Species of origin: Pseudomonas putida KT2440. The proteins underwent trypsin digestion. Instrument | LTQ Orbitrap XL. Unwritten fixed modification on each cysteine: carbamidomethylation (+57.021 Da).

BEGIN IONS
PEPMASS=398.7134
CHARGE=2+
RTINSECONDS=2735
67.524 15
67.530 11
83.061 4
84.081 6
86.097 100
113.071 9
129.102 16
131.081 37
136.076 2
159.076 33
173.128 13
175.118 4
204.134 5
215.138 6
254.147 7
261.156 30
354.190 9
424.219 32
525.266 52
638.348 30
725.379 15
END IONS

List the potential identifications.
{"ASLTYGGK": "confident"}

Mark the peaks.
mz,ion
84.081,Imm-K-NH3
86.097,Imm-L/I
129.102,y1-H2O
131.081,a2
136.076,Imm-Y
159.076,b2
204.134,y2
215.138,internal-LT
254.147,b3-H2O
261.156,y3
354.190,y7-H2O^2
424.219,y4
525.266,y5
638.348,y6
725.379,y7

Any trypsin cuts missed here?
No.